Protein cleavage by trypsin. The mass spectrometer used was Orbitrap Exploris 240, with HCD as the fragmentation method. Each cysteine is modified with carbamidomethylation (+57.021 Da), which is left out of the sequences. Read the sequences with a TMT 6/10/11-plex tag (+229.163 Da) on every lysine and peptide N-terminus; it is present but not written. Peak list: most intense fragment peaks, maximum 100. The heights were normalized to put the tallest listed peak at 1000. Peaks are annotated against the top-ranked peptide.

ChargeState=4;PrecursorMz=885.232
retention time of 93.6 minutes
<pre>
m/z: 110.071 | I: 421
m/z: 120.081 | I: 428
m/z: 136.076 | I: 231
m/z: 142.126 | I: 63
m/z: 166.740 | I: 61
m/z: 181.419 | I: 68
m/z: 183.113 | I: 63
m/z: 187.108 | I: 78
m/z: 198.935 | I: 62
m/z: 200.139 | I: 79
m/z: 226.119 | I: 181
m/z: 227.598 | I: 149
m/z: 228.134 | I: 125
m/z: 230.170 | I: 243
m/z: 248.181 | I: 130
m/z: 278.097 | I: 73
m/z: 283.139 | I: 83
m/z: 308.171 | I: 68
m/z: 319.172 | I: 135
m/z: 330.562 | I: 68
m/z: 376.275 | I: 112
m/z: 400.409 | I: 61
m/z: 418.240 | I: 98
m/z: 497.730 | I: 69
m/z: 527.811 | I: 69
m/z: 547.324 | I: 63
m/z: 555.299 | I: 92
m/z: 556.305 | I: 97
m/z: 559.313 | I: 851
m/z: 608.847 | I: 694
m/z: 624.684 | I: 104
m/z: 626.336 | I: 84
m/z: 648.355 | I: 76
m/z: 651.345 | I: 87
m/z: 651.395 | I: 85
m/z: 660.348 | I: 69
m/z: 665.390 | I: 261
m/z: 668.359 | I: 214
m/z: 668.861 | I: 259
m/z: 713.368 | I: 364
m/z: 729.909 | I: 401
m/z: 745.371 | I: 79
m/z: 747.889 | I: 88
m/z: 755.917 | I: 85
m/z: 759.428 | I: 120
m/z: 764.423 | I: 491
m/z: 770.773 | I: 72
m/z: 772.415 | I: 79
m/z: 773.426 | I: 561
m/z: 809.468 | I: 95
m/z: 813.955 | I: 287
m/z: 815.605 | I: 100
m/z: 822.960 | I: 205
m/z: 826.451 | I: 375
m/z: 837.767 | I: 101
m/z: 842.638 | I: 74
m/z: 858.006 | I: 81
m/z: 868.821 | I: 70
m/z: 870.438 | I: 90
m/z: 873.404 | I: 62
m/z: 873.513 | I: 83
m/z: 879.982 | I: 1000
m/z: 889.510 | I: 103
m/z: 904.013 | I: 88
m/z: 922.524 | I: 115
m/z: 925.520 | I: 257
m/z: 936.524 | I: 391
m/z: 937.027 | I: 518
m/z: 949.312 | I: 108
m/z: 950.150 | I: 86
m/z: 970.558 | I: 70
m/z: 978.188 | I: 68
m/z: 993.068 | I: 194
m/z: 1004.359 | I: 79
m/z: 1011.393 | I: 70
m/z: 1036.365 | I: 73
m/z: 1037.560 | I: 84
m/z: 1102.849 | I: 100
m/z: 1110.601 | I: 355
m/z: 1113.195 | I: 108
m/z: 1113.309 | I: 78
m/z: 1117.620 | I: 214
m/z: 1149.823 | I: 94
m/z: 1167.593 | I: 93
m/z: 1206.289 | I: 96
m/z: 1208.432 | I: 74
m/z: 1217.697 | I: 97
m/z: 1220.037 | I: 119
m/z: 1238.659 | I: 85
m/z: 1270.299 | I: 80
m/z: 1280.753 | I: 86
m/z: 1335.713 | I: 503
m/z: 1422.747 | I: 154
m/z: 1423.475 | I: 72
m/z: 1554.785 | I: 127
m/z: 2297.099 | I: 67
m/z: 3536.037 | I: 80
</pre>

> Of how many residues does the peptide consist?
Residue count: 30.

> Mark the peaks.
  319.17 y3 +SGR
  418.24 y4 +V
  555.30 y5 +H
  626.34 y6 +A
  713.37 y7 +S
  826.45 y8 +L
  925.52 y9 +V
  1110.60 y11 +GQ
  1238.66 y12 +Q
  1335.71 y13 +P
  668.36 y13^2
  1422.75 y14 +S
  889.51 b5
  1117.62 b7 +LD
  559.31 b7^2
  608.85 b8^2 +V
  665.39 b9^2 +L
  729.91 b10^2 +E
  773.43 b11^2 +S
  822.96 b12^2 +V
  879.98 b13^2 +N
  936.52 b14^2 +L
  993.07 b15^2 +L
  764.42 b11-18^2
  813.96 b12-18^2
  187.11 internal-SV
  200.14 internal-NL-28
  226.12 internal-PQ
  228.13 internal-NL
  283.14 internal-PQG
  308.17 internal-AHV
  110.07 immonium H
  120.08 immonium F
  230.17 intact tag
  668.86 y13^2 isotope
  937.03 b14^2 isotope

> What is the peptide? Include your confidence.
  RNELFLDVLESVNLLMSPQGQVLSAHVSGR - high

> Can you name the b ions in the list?
b5, b7, b8, b9, b10, b11, b12, b13, b14 and b15.

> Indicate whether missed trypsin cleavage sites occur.
Uncut after R1; total 1.